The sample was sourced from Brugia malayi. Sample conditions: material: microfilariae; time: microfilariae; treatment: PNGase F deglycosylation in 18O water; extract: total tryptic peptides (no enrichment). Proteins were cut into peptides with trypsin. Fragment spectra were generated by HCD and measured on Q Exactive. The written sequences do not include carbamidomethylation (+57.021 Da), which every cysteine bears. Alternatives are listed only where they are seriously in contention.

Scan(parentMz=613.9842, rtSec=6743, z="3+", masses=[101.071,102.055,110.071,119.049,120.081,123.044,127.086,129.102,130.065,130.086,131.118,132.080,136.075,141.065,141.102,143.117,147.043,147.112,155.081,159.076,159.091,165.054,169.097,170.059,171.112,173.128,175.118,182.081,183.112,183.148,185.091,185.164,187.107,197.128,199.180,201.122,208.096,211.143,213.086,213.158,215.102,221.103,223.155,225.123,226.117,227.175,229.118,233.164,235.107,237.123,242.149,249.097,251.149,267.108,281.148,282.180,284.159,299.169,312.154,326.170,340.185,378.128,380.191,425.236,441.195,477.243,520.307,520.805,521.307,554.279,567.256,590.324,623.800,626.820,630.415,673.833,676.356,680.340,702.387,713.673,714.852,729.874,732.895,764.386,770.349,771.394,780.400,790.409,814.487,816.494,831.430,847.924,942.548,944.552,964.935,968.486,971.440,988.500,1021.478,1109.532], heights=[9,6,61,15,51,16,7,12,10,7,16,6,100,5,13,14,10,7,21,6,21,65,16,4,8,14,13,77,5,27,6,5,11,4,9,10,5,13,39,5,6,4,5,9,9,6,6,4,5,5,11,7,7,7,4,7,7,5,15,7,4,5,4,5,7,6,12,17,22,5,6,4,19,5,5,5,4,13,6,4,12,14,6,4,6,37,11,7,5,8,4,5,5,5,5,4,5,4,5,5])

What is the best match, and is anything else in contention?
IPDVESEPIEHLVTVY
How sure: 99%

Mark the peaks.
- E immonium, 102.055
- H immonium, 110.071
- Y immonium, 136.075
- y(1), 182.081
- a(2), 183.148
- b(2), 211.143
- y(2), 281.148
- internal-PDV, 312.154
- b(3), 326.170
- internal-EPI, 340.185
- internal-IEH, 380.191
- b(4), 425.236
- internal-PDVE, 441.195
- internal-PIEH, 477.243
- b(5), 554.279
- internal-PIEHL, 590.324
- b(11)++, 623.800
- b(12)++, 680.340
- b(13)++, 729.874
- b(7), 770.349
- b(14)-H2O++, 771.394
- b(14)++, 780.400
- b(10), 1109.532